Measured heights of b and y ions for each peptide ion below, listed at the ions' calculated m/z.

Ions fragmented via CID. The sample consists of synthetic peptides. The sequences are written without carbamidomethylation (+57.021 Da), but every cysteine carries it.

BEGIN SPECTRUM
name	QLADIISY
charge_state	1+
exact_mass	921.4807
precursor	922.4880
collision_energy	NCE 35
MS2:
313.19,30 <b3>
382.20,40 <y3>
428.21,210 <b4>
495.28,50 <y4>
541.30,569 <b5>
610.31,190 <y5>
654.38,999 <b6>
681.35,50 <y6>
741.41,679 <b7>
END SPECTRUM

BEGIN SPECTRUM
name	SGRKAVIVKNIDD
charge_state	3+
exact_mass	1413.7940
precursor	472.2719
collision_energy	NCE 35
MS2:
249.07,133 <y2>
250.65,40 <b5 2+>
300.18,200 <b6 2+>
352.18,27 <y6 2+>
356.73,506 <b7 2+>
406.26,293 <b8 2+>
408.73,67 <y7 2+>
429.26,147 <b4>
458.26,40 <y8 2+>
500.29,107 <b5>
527.33,93 <b10 2+>
583.87,506 <b11 2+>
599.36,213 <b6>
604.29,226 <y5>
635.88,53 <y11 2+>
641.39,999 <b12 2+>
703.36,426 <y6>
712.45,53 <b7>
811.51,80 <b8>
816.45,133 <y7>
939.61,13 <b9>
END SPECTRUM

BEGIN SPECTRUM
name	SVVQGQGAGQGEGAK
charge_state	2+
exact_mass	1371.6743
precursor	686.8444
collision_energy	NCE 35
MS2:
275.17,80 <y3>
286.18,60 <b3>
404.21,30 <y4>
414.23,90 <b4>
461.24,210 <y5>
471.26,60 <b5>
480.23,10 <y11 2+>
544.26,430 <y12 2+>
589.29,70 <y6>
593.79,999 <y13 2+>
599.31,170 <b6>
643.33,30 <y14 2+>
646.32,420 <y7>
656.34,60 <b7>
717.35,120 <y8>
727.37,130 <b8>
774.37,559 <y9>
784.39,30 <b9>
902.43,120 <y10>
912.45,160 <b10>
959.45,659 <y11>
969.47,30 <b11>
1087.51,200 <y12>
1098.52,130 <b12>
1155.54,20 <b13>
1186.58,50 <y13>
1226.58,90 <b14>
END SPECTRUM

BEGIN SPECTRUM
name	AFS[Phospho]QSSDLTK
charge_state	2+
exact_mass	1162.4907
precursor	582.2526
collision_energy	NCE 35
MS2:
219.11,400 <b2>
248.16,200 <y2>
325.67,40 <y6 2+>
361.24,240 <y3>
386.11,210 <b3>
389.70,20 <y7 2+>
473.20,100 <y8 2+>
476.27,220 <y4>
514.17,100 <b4>
546.73,250 <y9 2+>
563.30,509 <y5>
601.20,90 <b5>
650.34,889 <y6>
688.23,80 <b6>
778.39,300 <y7>
803.26,100 <b7>
916.34,60 <b8>
945.39,999 <y8>
1017.39,60 <b9>
END SPECTRUM

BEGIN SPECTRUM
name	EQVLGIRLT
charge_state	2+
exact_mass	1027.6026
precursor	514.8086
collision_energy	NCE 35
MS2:
233.15,50 <y2>
258.11,70 <b2>
357.18,100 <b3>
386.26,50 <y7 2+>
389.25,989 <y3>
398.74,20 <b7 2+>
455.28,120 <b8 2+>
470.26,80 <b4>
502.33,160 <y4>
527.28,10 <b5>
559.36,999 <y5>
640.37,70 <b6>
672.44,450 <y6>
771.51,190 <y7>
796.47,40 <b7>
909.55,10 <b8>
END SPECTRUM

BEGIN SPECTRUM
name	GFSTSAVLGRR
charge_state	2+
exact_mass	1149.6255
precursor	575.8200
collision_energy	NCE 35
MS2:
175.12,400 <y1>
205.10,200 <b2>
292.13,150 <b3>
336.22,100 <y6 2+>
379.74,100 <y7 2+>
388.24,200 <y3>
430.26,250 <y8 2+>
473.78,450 <y9 2+>
480.21,50 <b5>
488.76,150 <b10 2+>
501.33,300 <y4>
547.31,150 <y10 2+>
551.25,100 <b6>
600.39,150 <y5>
650.31,50 <b7>
671.43,100 <y6>
758.46,150 <y7>
763.40,50 <b8>
859.51,100 <y8>
946.54,50 <y9>
976.52,999 <b10>
END SPECTRUM

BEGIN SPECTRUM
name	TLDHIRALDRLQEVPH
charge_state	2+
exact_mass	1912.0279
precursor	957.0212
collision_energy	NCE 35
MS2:
580.31,10 <b5>
609.30,10 <y5>
652.88,20 <b11 2+>
667.37,30 <y11 2+>
716.90,30 <b12 2+>
723.91,150 <y12 2+>
736.41,20 <b6>
781.43,300 <b13 2+>
792.44,999 <y13 2+>
830.96,240 <b14 2+>
849.96,20 <y14 2+>
878.48,350 <y7>
879.49,340 <b15 2+>
920.53,20 <b8>
993.51,10 <y8>
1035.56,370 <b9>
1106.60,10 <y9>
1177.63,30 <y10>
1191.66,20 <b10>
END SPECTRUM

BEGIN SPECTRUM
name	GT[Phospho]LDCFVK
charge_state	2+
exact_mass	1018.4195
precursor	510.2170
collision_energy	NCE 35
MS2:
147.11,70 <y1>
239.04,100 <b2>
246.18,80 <y2>
277.14,10 <y4 2+>
334.66,20 <y5 2+>
352.13,20 <b3>
391.20,190 <y6 2+>
393.25,190 <y3>
467.15,200 <b4>
481.71,360 <y7 2+>
553.28,330 <y4>
627.18,70 <b5>
668.31,999 <y5>
774.25,30 <b6>
781.39,539 <y6>
873.32,70 <b7>
END SPECTRUM

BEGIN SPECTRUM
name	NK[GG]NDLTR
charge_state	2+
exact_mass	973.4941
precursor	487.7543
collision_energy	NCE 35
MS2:
175.12,90 <y1>
252.64,70 <y4 2+>
276.17,190 <y2>
357.19,420 <b2>
389.25,210 <y3>
400.70,40 <b6 2+>
430.73,999 <y6 2+>
471.23,310 <b3>
504.28,160 <y4>
586.26,100 <b4>
618.32,879 <y5>
699.34,60 <b5>
800.39,50 <b6>
860.46,20 <y6>
END SPECTRUM

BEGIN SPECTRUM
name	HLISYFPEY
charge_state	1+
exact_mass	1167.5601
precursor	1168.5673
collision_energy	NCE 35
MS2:
364.23,30 <b3>
408.18,80 <y3>
451.27,20 <b4>
555.24,50 <y4>
614.33,110 <b5>
761.40,999 <b6>
858.45,30 <b7>
918.42,30 <y7>
987.49,150 <b8>
END SPECTRUM

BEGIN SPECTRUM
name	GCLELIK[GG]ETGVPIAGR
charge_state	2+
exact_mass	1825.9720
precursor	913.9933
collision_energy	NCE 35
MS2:
303.18,40 <y3>
331.14,10 <b3>
416.26,10 <y4>
460.19,20 <b4>
513.31,999 <y5>
573.27,60 <b5>
612.38,90 <y6>
669.40,190 <y7>
684.40,20 <y12 2+>
686.35,120 <b6>
748.93,20 <y13 2+>
770.45,180 <y8>
805.47,30 <y14 2+>
885.48,20 <y15 2+>
899.49,160 <y9>
928.49,60 <b7>
1057.53,60 <b8>
1141.63,260 <y10>
1158.58,80 <b9>
1215.60,40 <b10>
1254.72,90 <y11>
1314.67,529 <b11>
1367.80,40 <y12>
1524.81,50 <b13>
1595.85,50 <b14>
1652.87,10 <b15>
END SPECTRUM

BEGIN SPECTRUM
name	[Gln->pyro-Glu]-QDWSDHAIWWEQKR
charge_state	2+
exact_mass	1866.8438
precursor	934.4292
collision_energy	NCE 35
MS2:
303.21,30 <y2>
413.15,40 <b3>
431.27,190 <y3>
523.28,10 <y7 2+>
558.80,30 <y8 2+>
560.32,210 <y4>
561.74,40 <b9 2+>
627.33,669 <y9 2+>
654.78,20 <b10 2+>
684.84,80 <y10 2+>
719.30,30 <b11 2+>
728.36,90 <y11 2+>
746.39,629 <y5>
752.26,639 <b6>
821.40,779 <y12 2+>
823.30,999 <b7>
936.38,100 <b8>
1045.56,809 <y7>
1116.59,589 <y8>
1122.46,190 <b9>
1253.65,100 <y9>
1308.54,100 <b10>
1368.68,30 <y10>
1437.59,100 <b11>
1565.64,40 <b12>
1693.74,110 <b13>
END SPECTRUM

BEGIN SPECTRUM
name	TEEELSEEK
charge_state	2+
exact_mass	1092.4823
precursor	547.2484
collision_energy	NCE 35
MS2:
231.10,310 <b2>
276.16,50 <y2>
360.14,60 <b3>
405.20,50 <y3>
432.20,10 <y7 2+>
489.18,80 <b4>
492.23,290 <y4>
496.72,10 <y8 2+>
602.27,80 <b5>
605.31,150 <y5>
689.30,30 <b6>
734.36,200 <y6>
818.34,30 <b7>
863.40,999 <y7>
947.38,30 <b8>
992.44,20 <y8>
END SPECTRUM